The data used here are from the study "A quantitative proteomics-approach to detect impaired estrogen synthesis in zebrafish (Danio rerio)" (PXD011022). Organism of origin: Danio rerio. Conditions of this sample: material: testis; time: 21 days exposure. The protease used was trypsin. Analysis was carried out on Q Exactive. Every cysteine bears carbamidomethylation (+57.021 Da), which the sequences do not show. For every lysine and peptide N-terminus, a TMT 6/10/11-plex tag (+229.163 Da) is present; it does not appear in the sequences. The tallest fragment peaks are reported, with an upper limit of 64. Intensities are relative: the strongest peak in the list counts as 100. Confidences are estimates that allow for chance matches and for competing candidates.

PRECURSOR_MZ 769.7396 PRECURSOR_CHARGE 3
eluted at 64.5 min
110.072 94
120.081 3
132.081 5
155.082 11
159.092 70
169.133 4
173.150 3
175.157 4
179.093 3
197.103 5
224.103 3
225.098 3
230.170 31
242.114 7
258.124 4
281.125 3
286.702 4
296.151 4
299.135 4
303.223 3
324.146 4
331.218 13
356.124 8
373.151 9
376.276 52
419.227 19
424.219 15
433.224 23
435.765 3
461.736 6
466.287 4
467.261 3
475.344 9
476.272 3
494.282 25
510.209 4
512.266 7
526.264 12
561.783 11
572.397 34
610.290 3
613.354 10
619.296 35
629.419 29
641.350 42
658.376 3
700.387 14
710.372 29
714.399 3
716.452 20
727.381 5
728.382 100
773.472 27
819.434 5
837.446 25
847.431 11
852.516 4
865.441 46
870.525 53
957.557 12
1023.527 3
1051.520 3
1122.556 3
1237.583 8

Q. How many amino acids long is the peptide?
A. Number of residues: 17.

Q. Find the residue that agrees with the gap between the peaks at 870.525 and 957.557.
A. A difference of 87.032 is observed; it matches serine (S), residue mass 87.032.

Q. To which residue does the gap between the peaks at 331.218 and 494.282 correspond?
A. Gap: 163.064 | Match: tyrosine (Y) | Residue mass: 163.063

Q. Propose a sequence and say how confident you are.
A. TYFSHWADLSPGSGPVK
Confidence in the match: 0.99

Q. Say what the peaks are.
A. 376.276 -> y1; 475.344 -> y2; 572.397 -> y3; 286.702 -> y3++; 629.419 -> y4; 716.452 -> y5; 773.472 -> y6; 870.525 -> y7; 435.765 -> y7++; 957.557 -> y8; 331.218 -> b1; 494.282 -> b2; 641.350 -> b3; 728.382 -> b4; 865.441 -> b5; 433.224 -> b5++; 1051.520 -> b6; 526.264 -> b6++; 1122.556 -> b7; 561.783 -> b7++; 1237.583 -> b8; 619.296 -> b8++; 852.516 -> y7-H2O; 476.272 -> b2-H2O; 710.372 -> b4-H2O; 847.431 -> b5-H2O; 424.219 -> b5-H2O++; 610.290 -> b8-H2O++; 303.223 -> a1; 466.287 -> a2; 613.354 -> a3; 700.387 -> a4; 837.446 -> a5; 1023.527 -> a6; 155.082 -> int PG; 197.103 -> int SH-CO; 224.103 -> int SPG-H2O; 225.098 -> int SH; 242.114 -> int SPG; 258.124 -> int WA; 296.151 -> int HW-CO; 299.135 -> int PGSG; 324.146 -> int HW; 373.151 -> int WAD; 510.209 -> int HWAD; 110.072 -> imm(H); 120.081 -> imm(F); 159.092 -> imm(W); 230.170 -> intact tag

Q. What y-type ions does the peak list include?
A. y1, y2, y3, y4, y5, y6, y7 and y8.

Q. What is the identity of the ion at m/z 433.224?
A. That's b5++ at m/z 433.224, in other words the first 5 residues (TYFSH), charge 2+.

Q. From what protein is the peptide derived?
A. Hemoglobin subunit alpha (hbaa1, Q90487), residues 42 to 58.